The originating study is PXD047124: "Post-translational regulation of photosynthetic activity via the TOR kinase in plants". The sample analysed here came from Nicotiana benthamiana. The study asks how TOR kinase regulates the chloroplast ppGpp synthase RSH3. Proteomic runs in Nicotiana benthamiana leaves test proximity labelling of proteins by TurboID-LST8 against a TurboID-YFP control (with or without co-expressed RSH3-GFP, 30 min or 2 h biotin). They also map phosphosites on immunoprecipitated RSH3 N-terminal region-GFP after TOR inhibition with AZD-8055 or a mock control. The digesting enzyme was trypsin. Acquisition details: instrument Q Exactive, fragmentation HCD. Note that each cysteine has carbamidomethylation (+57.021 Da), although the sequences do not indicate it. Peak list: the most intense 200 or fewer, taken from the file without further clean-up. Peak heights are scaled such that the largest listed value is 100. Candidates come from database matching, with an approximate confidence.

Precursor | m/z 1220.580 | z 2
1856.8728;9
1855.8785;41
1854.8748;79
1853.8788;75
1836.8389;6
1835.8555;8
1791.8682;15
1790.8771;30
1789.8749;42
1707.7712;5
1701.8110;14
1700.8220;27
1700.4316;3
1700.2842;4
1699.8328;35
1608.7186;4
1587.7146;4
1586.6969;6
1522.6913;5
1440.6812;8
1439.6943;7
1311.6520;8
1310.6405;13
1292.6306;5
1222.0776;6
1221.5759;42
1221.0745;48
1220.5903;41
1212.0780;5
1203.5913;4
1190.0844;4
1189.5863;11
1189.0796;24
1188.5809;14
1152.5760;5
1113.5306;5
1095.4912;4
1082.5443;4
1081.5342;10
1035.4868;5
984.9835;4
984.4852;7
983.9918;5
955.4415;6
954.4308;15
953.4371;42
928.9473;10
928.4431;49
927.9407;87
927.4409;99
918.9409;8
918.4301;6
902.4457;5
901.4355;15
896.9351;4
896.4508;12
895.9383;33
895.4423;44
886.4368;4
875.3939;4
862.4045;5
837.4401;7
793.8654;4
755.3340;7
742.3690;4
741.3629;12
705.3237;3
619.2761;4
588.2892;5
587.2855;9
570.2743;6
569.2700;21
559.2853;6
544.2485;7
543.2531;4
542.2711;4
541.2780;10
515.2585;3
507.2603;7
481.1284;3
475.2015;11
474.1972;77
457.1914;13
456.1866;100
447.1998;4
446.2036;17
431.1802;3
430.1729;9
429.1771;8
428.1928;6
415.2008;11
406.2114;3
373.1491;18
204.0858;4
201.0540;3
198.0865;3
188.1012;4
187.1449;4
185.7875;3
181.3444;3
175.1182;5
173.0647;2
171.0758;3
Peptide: (-17.03)-QFNTIPGLM(+15.99)EGTAKPDYATCVK
Match confidence: 0.99
Close rivals: -
Modifications: cyclisation to pyroglutamate on the N-terminus and oxidation on M9
Chemical formula: C107H166N26O35S2
Theoretical neutral mass: 2439.1450 Da
Measured neutral mass: 2439.145 Da
Order not shown by the fragments: Q1-N3, P6-G7, G11-T12, P15-D16, Y17-A18, C20-K22
Peak annotations:
373.1491  b3+
406.2114  y3+
415.2008  internal PGLM(+15.99)
446.2036  a4+
456.1866  b4-H2O+
457.1914  b4-H2O+ M+1
474.1972  b4+
475.2015  b4+ M+1
507.2603  y4+
559.2853  a5+
569.2700  b5-H2O+
570.2743  b5-H2O+ M+1
587.2855  b5+
588.2892  b5+ M+1
741.3629  b7+
742.3690  b7+ M+1
793.8654  y14++
895.4423  y17-CH4SO++
895.9383  y17-CH4SO++ M+1
918.4301  y17-H2O++
918.9409  y17-NH3++
927.4409  y17++
927.9407  y17++ M+1
928.4431  y17++ M+2
928.9473  y17++ M+3
953.4371  y8+
983.9918  y18++
984.4852  y18++ M+1
984.9835  y18++ M+2
1081.5342  y9+
1082.5443  y9+ M+1
1152.5760  y10+
1188.5809  p-CH4SO++
1189.0796  p-CH4SO++ M+1
1189.5863  p-CH4SO++ M+2
1190.0844  p-CH4SO++ M+3
1212.0780  p-NH3++
1292.6306  y12-H2O+
1310.6405  y12+
1311.6520  y12+ M+1
1439.6943  y13+
1586.6969  y14+
1699.8328  b16+
1700.8220  b16+ M+1
1701.8110  b16+ M+2
1789.8749  y17-CH4SO+
1790.8771  y17-CH4SO+ M+1
1791.8682  y17-CH4SO+ M+2
1835.8555  y17-H2O+
1853.8788  y17+
1854.8748  y17+ M+1
1855.8785  y17+ M+2
1856.8728  y17+ M+3